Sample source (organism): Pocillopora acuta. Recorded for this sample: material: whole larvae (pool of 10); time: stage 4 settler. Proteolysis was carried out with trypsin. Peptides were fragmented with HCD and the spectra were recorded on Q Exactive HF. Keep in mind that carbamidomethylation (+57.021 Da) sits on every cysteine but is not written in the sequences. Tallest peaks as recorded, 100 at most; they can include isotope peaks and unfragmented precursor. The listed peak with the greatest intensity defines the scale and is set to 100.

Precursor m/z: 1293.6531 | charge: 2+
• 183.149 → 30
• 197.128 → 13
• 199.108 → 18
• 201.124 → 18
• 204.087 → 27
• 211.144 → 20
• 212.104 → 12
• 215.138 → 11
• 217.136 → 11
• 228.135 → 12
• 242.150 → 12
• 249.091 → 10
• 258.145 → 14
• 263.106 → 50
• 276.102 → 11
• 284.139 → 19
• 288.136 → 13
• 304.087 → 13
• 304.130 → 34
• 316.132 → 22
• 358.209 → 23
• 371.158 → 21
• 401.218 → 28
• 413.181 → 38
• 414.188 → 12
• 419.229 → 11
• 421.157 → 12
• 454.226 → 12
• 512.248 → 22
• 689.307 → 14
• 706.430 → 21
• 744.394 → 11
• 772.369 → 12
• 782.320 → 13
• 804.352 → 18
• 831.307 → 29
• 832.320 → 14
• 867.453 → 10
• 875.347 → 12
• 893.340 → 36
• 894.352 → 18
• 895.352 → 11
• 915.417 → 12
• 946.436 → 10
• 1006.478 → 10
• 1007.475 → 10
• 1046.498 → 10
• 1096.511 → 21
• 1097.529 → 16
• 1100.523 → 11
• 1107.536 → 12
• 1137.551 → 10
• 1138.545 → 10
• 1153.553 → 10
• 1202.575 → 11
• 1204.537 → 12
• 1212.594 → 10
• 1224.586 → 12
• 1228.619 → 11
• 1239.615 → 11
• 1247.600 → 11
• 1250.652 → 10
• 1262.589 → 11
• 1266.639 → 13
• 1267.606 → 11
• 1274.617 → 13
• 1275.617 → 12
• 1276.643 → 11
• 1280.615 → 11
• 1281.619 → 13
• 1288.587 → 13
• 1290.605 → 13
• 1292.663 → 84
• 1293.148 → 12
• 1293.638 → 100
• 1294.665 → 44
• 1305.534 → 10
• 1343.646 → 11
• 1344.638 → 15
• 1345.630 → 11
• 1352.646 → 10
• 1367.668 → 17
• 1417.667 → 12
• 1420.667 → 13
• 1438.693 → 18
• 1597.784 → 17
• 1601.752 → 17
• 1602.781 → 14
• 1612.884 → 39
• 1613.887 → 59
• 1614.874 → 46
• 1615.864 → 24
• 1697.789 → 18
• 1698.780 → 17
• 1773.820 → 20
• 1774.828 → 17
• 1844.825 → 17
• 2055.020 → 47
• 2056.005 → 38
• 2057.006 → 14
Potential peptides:
- LGFTLPIAGDYATGIFFIDTDPNK 90%
Mods: none
Cleavages seen: 10 of 23
Measured neutral mass: 2585.292 Da
Matched peaks: 358.209 y3 +PNK, 689.307 y6 +DTD, 1096.511 y9 +FFI, 1266.639 y11 +GI, 1367.668 y12 +T, 1438.693 y13 +A, 1601.752 y14 +Y, 1773.820 y16 +GD, 2055.020 y19 +PIA, 419.229 b4, 1228.619 y23-NH3²⁺, 401.218 b4-H2O, 1774.828 y16 13C